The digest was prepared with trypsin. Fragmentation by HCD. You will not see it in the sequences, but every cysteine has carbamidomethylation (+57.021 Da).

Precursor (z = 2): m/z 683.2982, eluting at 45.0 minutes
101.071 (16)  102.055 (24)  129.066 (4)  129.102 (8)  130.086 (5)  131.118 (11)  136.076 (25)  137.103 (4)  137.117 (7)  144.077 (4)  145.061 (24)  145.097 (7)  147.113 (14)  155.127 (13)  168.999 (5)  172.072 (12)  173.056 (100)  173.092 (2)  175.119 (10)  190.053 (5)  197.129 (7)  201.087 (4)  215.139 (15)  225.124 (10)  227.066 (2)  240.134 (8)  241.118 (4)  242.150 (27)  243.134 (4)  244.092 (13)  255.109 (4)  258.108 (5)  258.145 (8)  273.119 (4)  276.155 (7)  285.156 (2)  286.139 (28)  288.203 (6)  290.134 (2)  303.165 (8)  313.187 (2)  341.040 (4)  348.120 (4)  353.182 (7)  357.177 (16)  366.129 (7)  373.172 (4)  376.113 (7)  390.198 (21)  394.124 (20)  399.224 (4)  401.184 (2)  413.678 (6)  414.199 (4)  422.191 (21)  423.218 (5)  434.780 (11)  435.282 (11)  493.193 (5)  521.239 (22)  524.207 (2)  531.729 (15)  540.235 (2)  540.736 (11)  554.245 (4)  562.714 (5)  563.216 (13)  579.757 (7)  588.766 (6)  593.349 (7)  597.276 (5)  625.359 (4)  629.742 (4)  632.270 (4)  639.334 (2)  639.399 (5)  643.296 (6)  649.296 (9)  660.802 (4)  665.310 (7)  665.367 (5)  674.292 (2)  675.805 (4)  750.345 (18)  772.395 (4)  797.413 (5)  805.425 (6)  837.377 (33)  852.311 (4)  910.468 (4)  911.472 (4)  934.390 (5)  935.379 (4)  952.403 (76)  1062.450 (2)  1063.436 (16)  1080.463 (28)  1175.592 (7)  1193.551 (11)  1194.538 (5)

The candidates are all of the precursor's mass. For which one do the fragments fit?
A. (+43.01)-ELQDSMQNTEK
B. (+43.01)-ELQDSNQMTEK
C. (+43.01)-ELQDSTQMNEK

C, (+43.01)-ELQDSTQMNEK. Match counts for b and y ions: 12 for A, 12 for B and 15 for C.

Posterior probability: 99%
Fragment assignments: 147.11 -> y1; 276.16 -> y2; 390.20 -> y3; 521.24 -> y4; 649.30 -> y5; 750.35 -> y6; 837.38 -> y7; 952.40 -> y8; 1080.46 -> y9; 540.74 -> y9(2+); 1193.55 -> y10; 597.28 -> y10(2+); 173.06 -> b1; 286.14 -> b2; 414.20 -> b3; 129.10 -> y1-H2O; 130.09 -> y1-NH3; 373.17 -> y3-NH3; 632.27 -> y5-NH3; 934.39 -> y8-H2O; 935.38 -> y8-NH3; 1062.45 -> y9-H2O; 1063.44 -> y9-NH3; 531.73 -> y9-H2O(2+); 588.77 -> y10-NH3(2+); 145.06 -> a1; 258.15 -> a2; 674.29 -> p-H2O(2+); 242.15 -> internal-LQ; 244.09 -> internal-QD; 357.18 -> internal-LQD; 101.07 -> imm Q; 102.06 -> imm E